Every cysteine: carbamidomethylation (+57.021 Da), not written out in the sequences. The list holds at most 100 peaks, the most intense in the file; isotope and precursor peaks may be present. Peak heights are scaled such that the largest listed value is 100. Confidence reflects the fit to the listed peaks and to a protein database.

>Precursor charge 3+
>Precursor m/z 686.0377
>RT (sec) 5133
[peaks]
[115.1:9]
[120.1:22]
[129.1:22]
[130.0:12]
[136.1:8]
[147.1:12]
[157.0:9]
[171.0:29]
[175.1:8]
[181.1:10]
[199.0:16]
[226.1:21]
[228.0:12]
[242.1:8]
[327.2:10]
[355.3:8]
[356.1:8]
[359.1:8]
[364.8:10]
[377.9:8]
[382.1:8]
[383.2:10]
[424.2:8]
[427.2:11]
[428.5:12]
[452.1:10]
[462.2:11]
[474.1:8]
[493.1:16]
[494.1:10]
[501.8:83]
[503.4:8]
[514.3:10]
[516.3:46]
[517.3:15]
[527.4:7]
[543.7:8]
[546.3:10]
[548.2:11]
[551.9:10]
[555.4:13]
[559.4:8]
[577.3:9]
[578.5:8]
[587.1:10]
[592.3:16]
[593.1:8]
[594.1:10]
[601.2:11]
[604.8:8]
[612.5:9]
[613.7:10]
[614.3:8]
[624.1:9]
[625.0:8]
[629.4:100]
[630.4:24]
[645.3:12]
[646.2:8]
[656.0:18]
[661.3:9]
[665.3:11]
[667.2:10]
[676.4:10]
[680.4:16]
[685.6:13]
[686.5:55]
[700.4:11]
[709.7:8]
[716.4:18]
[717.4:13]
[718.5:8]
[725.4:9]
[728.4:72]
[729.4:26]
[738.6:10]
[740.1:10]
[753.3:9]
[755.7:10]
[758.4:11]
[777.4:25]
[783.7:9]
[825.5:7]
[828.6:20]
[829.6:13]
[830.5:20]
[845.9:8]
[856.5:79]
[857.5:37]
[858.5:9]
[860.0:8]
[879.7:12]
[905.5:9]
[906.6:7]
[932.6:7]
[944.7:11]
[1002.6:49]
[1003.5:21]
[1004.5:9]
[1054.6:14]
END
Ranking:
- RMLDIVQPTPQTVDALMK, 0.99
Mods: none; Explained intensity: 45%
What each peak is: 147.1 [y1 +K] | 462.2 [y4 +ALM] | 577.3 [y5 +D] | 676.4 [y6 +V] | 777.4 [y7 +T] | 905.5 [y8 +Q] | 1002.6 [y9 +P] | 501.8 [y9 2+] | 665.3 [y12 2+ +QPT] | 828.6 [y15 2+ +DIV] | 516.3 [b4] | 629.4 [b5 +I] | 728.4 [b6 +V] | 364.8 [b6 2+] | 856.5 [b7 +Q] | 1054.6 [b9 +PT] | 559.4 [y5-H2O] | 383.2 [b3-H2O] | 700.4 [a6] | 517.3 [b4 13C] | 630.4 [b5 13C] | 729.4 [b6 13C] | 857.5 [b7 13C] | 1003.5 [y9 13C]

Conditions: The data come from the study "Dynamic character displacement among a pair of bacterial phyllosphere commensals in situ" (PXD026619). Species in the dataset: Rhizobium sp. Leaf68 and Sphingomonas sp. Leaf257. Peptides were generated by digestion with trypsin. Spectra were acquired by HCD fragmentation; the instrument was Orbitrap Fusion. Fragment m/z values are accurate only to about 0.5.